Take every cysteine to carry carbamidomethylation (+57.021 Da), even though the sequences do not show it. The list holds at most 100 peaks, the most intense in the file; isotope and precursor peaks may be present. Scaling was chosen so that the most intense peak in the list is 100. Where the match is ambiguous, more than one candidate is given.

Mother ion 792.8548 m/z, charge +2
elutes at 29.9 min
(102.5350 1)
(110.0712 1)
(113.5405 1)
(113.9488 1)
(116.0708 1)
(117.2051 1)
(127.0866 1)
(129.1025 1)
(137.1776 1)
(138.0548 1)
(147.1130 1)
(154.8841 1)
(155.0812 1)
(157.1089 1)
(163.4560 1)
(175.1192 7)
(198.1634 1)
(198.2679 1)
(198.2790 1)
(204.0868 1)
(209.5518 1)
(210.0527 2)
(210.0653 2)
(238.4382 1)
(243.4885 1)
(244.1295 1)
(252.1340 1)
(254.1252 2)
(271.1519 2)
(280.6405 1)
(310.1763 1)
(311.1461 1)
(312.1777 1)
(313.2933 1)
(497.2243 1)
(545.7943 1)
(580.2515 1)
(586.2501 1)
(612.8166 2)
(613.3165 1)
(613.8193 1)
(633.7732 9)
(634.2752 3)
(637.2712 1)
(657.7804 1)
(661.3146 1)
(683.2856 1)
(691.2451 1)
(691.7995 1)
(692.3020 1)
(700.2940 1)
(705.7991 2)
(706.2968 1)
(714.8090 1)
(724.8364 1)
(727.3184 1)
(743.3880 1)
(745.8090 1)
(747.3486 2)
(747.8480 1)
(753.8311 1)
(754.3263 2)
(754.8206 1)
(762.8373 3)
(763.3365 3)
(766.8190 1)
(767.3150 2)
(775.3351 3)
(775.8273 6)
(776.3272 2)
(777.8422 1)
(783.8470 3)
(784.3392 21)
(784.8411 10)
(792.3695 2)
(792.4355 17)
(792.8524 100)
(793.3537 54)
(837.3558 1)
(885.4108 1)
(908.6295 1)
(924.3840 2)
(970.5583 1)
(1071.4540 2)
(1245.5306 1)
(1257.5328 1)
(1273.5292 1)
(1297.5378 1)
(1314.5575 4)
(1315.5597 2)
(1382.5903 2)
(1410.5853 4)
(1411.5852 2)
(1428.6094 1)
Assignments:
110.0712 → imm(H)
157.1089 → y1-H2O
175.1192 → y1
254.1252 → b2-NH3
271.1519 → b2
311.1461 → b3-NH3
312.1777 → y2
497.2243 → b4-NH3
580.2515 → b9^2+
586.2501 → y4
637.2712 → b10^2+
657.7804 → y10^2+
661.3146 → b5
700.2940 → y5
705.7991 → b11^2+
706.2968 → b11^2+ M+1
727.3184 → y11-NH3^2+
783.8470 → parent-H2O^2+
784.3392 → parent-NH3^2+
784.8411 → parent-NH3^2+ M+1
792.8524 → parent^2+
793.3537 → parent^2+ M+1
837.3558 → y6
885.4108 → b7
924.3840 → y7
1071.4540 → y8
1245.5306 → a10
1257.5328 → y9
1273.5292 → b10
1297.5378 → y10-NH3
1314.5575 → y10
1315.5597 → y10 M+1
1382.5903 → a11
1410.5853 → b11
1411.5852 → b11 M+1
Match: NRGWFSHNCNHR [99%]
Molecular formula: C66H93N27O18S
Mass error: +2.4 ppm
Intensity explained: 74%
Protein's organism: Homo sapiens
Measured neutral mass: 1583.695 Da
Order not shown by the fragments: N1-R2

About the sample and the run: Sampled organism(s): Homo sapiens. Sample details: material: stimulated saliva; extract: LysC and trypsin digest; method: nano-LC C18 reversed phase, Q Exactive HF, top12 DDA HCD. Protein digestion was performed with trypsin. How were the ions fragmented? By HCD.